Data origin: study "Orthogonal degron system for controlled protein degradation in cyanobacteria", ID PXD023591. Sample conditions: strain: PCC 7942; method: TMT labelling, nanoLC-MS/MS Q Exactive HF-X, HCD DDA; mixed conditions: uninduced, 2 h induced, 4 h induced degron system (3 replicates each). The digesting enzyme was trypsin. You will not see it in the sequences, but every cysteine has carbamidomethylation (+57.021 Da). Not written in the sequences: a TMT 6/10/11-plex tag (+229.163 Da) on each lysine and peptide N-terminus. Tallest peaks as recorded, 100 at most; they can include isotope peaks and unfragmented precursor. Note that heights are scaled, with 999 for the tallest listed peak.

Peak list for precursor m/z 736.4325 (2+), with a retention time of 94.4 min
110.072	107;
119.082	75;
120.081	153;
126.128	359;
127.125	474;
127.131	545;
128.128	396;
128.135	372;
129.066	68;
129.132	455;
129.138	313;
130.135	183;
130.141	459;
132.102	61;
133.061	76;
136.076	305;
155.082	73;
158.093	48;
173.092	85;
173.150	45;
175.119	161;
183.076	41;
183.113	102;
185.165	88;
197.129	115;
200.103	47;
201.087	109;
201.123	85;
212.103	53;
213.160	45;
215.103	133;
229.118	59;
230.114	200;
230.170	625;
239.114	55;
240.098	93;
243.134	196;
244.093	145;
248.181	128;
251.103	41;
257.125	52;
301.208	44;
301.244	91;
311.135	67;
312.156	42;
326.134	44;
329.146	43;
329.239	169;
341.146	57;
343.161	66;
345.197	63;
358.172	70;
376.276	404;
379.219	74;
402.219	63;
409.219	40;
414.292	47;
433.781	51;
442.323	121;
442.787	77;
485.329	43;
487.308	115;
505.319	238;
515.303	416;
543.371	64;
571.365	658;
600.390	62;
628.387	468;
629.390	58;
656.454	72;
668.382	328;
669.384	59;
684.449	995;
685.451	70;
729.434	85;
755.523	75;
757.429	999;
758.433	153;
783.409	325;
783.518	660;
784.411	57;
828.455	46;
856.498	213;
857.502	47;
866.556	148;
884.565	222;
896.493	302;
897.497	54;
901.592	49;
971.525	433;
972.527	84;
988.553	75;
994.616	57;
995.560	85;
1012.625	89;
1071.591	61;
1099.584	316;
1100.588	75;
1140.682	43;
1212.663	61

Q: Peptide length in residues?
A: Its length is 11 residues.

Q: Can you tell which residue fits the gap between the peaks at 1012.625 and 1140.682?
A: Observed 128.057, residue mass 128.059, matched to glutamine (Q).

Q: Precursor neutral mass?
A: Applying (m/z − 1.00728) × 2 yields 1470.850 Da.

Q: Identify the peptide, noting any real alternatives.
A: VLELVTQQAEL
How sure: high, 99%

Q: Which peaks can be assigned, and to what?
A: 132.102 is y1 +L, 329.239 is b1 +V, 442.323 is b2 +L, 571.365 is b3 +E, 684.449 is b4 +L, 783.518 is b5 +V, 884.565 is b6 +T, 1012.625 is b7 +Q, 1140.682 is b8 +Q, 243.134 is y2-H2O, 866.556 is b6-H2O, 994.616 is b7-H2O, 301.244 is a1, 543.371 is a3, 656.454 is a4, 755.523 is a5, 311.135 is QAE-H2O internal, 329.146 is QAE internal, 358.172 is TQQ internal, 230.170 is whole tag, 126.128 is reporter, 127.125 is reporter, 127.131 is reporter, 128.128 is reporter, 128.135 is reporter, 129.132 is reporter, 129.138 is reporter, 130.135 is reporter, 130.141 is reporter, 685.451 is b4 13C
Probably mixed in: DGLLEVDQLVIDYEK/3 at m/z 736.41, with 376.276 is y1, 402.219 is b2, 505.319 is y2, 515.303 is b3, 628.387 is b4, 668.382 is y3, 757.429 is b5, 783.409 is y4, 856.498 is b6, 896.493 is y5, 971.525 is b7, 995.560 is y6, 1099.584 is b8, 1212.663 is b9